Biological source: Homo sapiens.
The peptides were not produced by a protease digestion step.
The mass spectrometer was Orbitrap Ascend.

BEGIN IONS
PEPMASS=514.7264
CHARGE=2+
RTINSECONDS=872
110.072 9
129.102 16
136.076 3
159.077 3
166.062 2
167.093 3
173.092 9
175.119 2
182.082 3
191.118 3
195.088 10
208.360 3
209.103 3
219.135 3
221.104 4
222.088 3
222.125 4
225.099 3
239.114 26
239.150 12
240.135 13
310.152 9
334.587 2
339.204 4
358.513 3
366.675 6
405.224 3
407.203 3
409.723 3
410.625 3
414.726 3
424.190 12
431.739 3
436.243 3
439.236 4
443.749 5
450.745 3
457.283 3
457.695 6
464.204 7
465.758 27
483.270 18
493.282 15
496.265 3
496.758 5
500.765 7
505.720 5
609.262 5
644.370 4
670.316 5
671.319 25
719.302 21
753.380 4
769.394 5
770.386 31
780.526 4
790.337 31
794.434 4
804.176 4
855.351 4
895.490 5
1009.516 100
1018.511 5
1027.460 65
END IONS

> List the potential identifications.
THAPTHSDY
P(correct): 99%

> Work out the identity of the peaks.
182.08: y1, 719.30: y6, 790.34: y7, 464.20: y8^2+, 239.11: b2, 310.15: b3, 407.20: b4, 366.68: b7^2+, 424.19: b8^2+, 221.10: b2-18, 505.72: parent-18^2+, 110.07: H immonium, 136.08: Y immonium

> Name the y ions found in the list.
y1, y6, y7 and y8.